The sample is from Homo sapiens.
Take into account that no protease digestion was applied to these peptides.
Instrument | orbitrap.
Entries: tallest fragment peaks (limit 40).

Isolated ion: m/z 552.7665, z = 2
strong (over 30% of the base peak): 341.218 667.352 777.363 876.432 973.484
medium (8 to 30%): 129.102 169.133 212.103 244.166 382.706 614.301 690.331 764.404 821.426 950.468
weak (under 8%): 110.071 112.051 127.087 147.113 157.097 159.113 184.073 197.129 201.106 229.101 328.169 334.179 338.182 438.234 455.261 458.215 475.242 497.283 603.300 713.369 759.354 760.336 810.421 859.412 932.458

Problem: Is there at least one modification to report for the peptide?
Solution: The answer is no.

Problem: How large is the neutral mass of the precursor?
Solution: Using (m/z − 1.00728) × 2, the mass is 1103.518 Da.

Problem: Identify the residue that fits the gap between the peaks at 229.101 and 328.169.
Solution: Subtraction gives 99.068, which matches the residue mass of valine (V) (99.068).

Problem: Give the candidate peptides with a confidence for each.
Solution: MPVSSQHRY [99%]

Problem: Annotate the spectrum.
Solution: y_2 (338.182); y_3 (475.242); y_4 (603.300); y_5 (690.331); y_6 (777.363); y_7 (876.432); y_8 (973.484); b_2 (229.101); b_3 (328.169); y_3-17 (458.215); y_6-18 (759.354); y_6-17 (760.336); y_7-17 (859.412); a_2 (201.106); immonium H (110.071)